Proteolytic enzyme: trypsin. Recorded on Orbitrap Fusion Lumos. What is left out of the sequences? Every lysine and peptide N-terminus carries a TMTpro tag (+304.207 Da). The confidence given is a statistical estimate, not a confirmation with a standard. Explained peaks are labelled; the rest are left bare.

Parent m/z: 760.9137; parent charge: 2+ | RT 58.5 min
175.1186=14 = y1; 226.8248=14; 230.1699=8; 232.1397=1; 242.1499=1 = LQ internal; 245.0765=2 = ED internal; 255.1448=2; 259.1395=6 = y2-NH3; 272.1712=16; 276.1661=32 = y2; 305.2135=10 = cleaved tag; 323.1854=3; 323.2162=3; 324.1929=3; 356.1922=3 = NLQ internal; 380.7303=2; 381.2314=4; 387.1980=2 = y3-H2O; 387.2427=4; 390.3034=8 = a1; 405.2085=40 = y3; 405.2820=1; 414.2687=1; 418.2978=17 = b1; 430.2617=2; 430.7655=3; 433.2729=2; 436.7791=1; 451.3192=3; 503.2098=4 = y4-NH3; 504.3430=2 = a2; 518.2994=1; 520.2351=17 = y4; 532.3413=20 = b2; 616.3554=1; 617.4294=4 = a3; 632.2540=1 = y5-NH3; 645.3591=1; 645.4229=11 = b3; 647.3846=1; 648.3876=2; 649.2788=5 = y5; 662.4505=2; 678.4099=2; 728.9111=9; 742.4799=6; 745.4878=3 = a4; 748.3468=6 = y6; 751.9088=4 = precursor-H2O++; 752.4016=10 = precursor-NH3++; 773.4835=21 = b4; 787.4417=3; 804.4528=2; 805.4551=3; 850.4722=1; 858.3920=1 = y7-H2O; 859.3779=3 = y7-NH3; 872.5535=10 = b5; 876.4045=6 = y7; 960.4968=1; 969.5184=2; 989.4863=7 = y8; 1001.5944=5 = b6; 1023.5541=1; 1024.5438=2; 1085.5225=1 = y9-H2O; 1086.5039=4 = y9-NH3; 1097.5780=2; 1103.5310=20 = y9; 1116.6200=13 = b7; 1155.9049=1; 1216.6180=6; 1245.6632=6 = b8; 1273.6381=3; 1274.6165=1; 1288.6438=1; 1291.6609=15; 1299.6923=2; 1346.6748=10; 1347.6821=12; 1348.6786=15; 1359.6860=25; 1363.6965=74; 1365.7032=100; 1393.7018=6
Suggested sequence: LNLQVEDETR
Estimated probability: 99%
Calculated mass: 1519.8167 Da
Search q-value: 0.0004
Order not shown by the fragments: none